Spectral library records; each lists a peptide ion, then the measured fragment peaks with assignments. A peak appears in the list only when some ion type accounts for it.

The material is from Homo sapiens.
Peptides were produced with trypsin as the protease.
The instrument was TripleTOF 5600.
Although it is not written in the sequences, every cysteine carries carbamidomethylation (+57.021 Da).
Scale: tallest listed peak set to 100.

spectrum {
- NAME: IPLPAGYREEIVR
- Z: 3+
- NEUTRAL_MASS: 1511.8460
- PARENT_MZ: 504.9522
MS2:
picco 175.117: 2.3 [y1] | picco 183.152: 5.2 [a2] | picco 211.142: 17.2 [b2] | picco 387.275: 4.2 [y3] | picco 397.219: 5.8 [y10^3] | picco 467.265: 10.6 [y12^3] | picco 511.270: 4.3 [y8^2] | picco 516.315: 2.3 [y4]
picco 546.791: 6.7 [y9^2] | picco 586.817: 5.8 [y10-NH3^2] | picco 595.323: 100.0 [y10^2] | picco 645.356: 3.8 [y5] | picco 651.866: 17.8 [y11^2] | picco 661.366: 4.4 [b12-NH3^2] | picco 700.393: 44.3 [y12^2] | picco 1004.507: 4.6 [y8-NH3]
picco 1075.566: 4.2 [y9-NH3]
}
Match confidence: confident, 99%